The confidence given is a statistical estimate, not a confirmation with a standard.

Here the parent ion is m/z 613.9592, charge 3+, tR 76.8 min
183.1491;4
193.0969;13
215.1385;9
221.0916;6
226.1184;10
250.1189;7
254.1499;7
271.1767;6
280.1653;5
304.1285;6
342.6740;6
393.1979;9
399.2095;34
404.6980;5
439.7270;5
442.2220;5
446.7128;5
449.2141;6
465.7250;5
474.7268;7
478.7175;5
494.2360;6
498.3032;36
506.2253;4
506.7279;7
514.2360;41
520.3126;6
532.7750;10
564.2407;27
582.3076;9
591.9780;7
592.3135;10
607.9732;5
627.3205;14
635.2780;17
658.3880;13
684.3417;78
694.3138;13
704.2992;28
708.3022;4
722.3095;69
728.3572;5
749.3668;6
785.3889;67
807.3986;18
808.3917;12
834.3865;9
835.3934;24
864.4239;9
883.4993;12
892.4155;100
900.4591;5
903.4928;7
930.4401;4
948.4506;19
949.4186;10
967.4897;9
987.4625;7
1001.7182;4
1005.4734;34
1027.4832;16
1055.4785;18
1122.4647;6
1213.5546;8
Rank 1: RYEDASLGYTGIDSHR
Probability correct: 0.99
Mods: none | Theoretical neutral mass: 1838.8547 Da | Precursor mass error: +0.6 ppm | Share of listed intensity explained: 73% | Neutral mass: 1838.856 Da | Order not shown by the fragments: R1-E3, S14-R16
Peak labels:
193.0969,GY-CO internal
221.0916,GY internal
342.6740,y6++
393.1979,y7++
399.2095,y3
446.7128,b8++
449.2141,b3
465.7250,y8-H2O++
474.7268,y8++
494.2360,y9-H2O++
514.2360,y4
564.2407,b4
627.3205,y5
635.2780,b5
684.3417,y6
694.3138,a6
704.2992,b6-H2O
722.3095,b6
785.3889,y7
807.3986,a7
835.3934,b7
864.4239,a8
892.4155,b8
930.4401,y8-H2O
948.4506,y8
987.4625,y9-H2O
1005.4734,y9
1027.4832,a9
1055.4785,b9
1213.5546,b11

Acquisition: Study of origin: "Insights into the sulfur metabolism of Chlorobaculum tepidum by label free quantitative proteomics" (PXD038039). Sample source (organism): Chlorobaculum tepidum TLS. Recorded for this sample: material: whole cell lysate; time: 20 hours post incubation. Protein cleavage by trypsin. Fragmentation was carried out by HCD.